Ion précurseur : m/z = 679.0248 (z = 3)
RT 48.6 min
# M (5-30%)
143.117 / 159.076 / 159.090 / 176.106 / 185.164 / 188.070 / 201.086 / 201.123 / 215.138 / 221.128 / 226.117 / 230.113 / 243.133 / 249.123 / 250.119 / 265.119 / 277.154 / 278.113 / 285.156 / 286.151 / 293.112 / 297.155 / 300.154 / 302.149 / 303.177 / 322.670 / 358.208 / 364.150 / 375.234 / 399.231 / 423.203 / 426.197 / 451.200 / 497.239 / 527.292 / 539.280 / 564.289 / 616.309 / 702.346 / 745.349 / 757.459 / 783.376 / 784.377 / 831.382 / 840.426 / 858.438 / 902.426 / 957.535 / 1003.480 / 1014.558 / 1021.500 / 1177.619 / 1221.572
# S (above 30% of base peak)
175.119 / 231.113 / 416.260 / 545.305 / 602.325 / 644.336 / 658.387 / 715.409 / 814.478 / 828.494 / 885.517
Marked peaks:
| m/z | ion |
|---|---|
| 175.119 | y1 |
| 303.177 | y2 |
| 416.260 | y3 |
| 602.325 | y4 |
| 715.409 | y5 |
| 358.208 | y5 2+ |
| 814.478 | y6 |
| 885.517 | y7 |
| 1014.558 | y8 |
| 1177.619 | y9 |
| 249.123 | b2 |
| 616.309 | b6 |
| 745.349 | b7 |
| 858.438 | b8 |
| 1021.500 | b9 |
| 1221.572 | b11 |
| 286.151 | y2-NH3 |
| 399.231 | y3-NH3 |
| 231.113 | b2-H2O |
| 302.149 | b3-H2O |
| 840.426 | b8-H2O |
| 1003.480 | b9-H2O |
| 221.128 | a2 |
| 201.086 | internal-AE |
| 215.138 | internal-EL-CO |
| 226.117 | internal-PQ |
| 243.133 | internal-EL |
| 265.119 | internal-YE-CO |
| 277.154 | internal-LY |
| 293.112 | internal-YE |
| 297.155 | internal-APQ |
| 300.154 | internal-LE(cam) |
| 364.150 | internal-YEA |
| 426.197 | internal-PQAE |
| 539.280 | internal-PQAEL |
| 702.346 | internal-PQAELY |
Rank 1: FTAPQAELYEAVLE(cam)IQR (50%); alternatively FTAPQAELYE(cam)AVLEIQR (10%)
Localization is not certain.

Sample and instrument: Sample source (organism): Homo sapiens. Recorded for this sample: strain: HepG2; material: cell lysate; genotype: stable expression of FLAG-tagged CAD; treatment: pull-down with bait FLAG-CAD; extract: anti-FLAG M2 affinity purification, on-bead tryptic digest. For digestion, trypsin was used. Instrument: Q Exactive, HCD.